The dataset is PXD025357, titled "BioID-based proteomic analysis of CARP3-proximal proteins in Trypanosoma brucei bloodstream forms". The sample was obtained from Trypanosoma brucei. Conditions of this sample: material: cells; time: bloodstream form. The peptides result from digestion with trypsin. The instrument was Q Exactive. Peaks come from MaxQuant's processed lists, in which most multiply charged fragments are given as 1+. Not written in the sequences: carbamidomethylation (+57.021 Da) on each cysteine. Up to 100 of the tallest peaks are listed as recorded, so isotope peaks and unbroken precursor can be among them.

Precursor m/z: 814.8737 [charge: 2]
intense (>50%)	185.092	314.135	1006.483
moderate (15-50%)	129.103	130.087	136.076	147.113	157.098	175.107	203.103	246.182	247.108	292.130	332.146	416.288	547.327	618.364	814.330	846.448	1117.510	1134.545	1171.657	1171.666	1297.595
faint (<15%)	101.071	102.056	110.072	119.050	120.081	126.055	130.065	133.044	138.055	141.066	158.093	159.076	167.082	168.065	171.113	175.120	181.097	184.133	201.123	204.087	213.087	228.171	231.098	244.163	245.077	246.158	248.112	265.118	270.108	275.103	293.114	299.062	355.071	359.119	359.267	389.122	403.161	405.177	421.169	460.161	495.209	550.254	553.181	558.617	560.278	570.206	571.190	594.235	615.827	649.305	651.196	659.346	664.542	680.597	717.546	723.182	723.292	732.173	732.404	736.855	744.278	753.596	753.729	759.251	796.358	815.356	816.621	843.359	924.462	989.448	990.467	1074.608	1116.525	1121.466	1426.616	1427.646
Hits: {"TTEYQCNNAMGLVK": "99%"}
PTMs: only the fixed ones
Monoisotopic mass: 1627.7334 Da
Matched intensity: 71%
Backbone bonds with an ion: 12 of 13
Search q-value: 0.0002
Source protein: arginine--tRNA ligase (Tb11.46.0008, Q386W0)
Location: 41-54
Taxon: Trypanosoma brucei
Residues the ladder does not order: none
Peak assignments: immonium Q = 101.071, immonium E = 102.056, y1-H2O = 129.103, y1-NH3 = 130.087, immonium C(cam) = 133.044, immonium Y = 136.076, y1 = 147.113, int. GL = 171.113, a2 = 175.107, b2-H2O = 185.092, b2 = 203.103, int. TE-H2O = 213.087, y2-H2O = 228.171, int. TE = 231.098, y2 = 246.182, int. EY-CO = 265.118, int. EY-H2O = 275.103, int. YQ = 292.130, int. EY = 293.114, b3-H2O = 314.135, b3 = 332.146, y3 = 359.267, int. CNN = 389.122, int. EYQ-H2O = 403.161, y4 = 416.288, int. EYQ = 421.169, int. CNNA = 460.161, b4 = 495.209, y5 = 547.327, y6 = 618.364, y11++ = 649.305, y7 = 732.404, y8 = 846.448, y9-NH3 = 989.448, y9 = 1006.483, y10-NH3 = 1117.510, y10 = 1134.545, y11 = 1297.595